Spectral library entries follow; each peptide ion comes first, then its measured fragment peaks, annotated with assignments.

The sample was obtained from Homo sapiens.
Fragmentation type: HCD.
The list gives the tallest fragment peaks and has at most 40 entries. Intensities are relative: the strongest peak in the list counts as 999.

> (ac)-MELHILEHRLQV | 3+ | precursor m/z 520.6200
110.072 241 imm. H
146.063 267 a1
167.055 52
174.058 327 b1
175.119 137
223.156 124 int LH-CO
251.150 148 int LH
299.062 208
301.059 100
303.101 302 b2
326.704 600 y5²⁺
362.183 52 int ELH-H2O
364.235 45 int LHI
380.194 69 int ELH
382.228 382 y9³⁺
391.225 59 y6²⁺
416.035 65
419.924 100 y10³⁺
447.767 347 y7²⁺
456.934 151
462.936 68 y11³⁺
463.274 92 y11³⁺ isotope
464.958 67
493.278 56 int ELHI
495.793 49 y8-NH3²⁺
496.300 60
504.309 701 y8²⁺
514.950 77 p-NH3³⁺
553.245 144 b4
564.329 122 y9-NH3²⁺
572.839 999 y9²⁺
620.870 43 y10-NH3²⁺
629.381 418 y10²⁺
652.403 61 y5
666.331 54 b5
684.898 112 y11-H2O²⁺
685.396 127 y11-NH3²⁺
693.902 553 y11²⁺
877.498 76 y7-NH3
894.529 43 y7
Confidence: 0.99